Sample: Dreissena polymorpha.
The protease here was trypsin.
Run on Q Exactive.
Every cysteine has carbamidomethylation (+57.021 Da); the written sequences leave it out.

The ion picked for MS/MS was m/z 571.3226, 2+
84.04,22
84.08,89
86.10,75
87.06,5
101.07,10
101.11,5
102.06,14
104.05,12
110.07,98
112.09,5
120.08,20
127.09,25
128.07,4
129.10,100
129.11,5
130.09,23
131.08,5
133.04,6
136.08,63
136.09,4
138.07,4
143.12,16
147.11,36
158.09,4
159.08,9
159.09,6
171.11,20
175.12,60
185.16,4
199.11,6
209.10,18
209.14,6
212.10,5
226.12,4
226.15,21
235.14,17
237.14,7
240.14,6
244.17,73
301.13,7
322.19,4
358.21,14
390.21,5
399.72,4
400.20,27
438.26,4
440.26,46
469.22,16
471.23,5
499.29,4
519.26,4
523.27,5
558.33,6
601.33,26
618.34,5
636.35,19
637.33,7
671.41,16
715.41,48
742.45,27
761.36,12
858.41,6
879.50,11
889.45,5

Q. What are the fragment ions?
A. 147.11 is y1, 244.17 is y2, 558.33 is y5, 671.41 is y6, 742.45 is y7, 879.50 is y8, 440.26 is y8++, 400.20 is b3, 471.23 is b4, 129.10 is y1-H2O, 130.09 is y1-NH3, 226.15 is y2-H2O, 235.14 is a2, 209.10 is int. HA, 301.13 is int. YH, 322.19 is int. HAL, 84.08 is Imm-K-NH3, 86.10 is Imm-L/I, 87.06 is Imm-N, 101.11 is Imm-K, 110.07 is Imm-H, 136.08 is Imm-Y

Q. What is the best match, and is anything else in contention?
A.
1. VYHALSNLPK (99%)

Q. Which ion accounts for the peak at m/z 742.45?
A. The identity of the m/z 742.45 peak is y7: the last 7 residues (ALSNLPK), charge 1+.

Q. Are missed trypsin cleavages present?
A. Missed sites: 0.

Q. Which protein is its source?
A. PCI domain-containing protein (DPMN_065823, A0A9D3YX69), residues 152 to 161.

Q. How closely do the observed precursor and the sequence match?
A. Against the calculated m/z of 571.3218, the error is +1.3 ppm.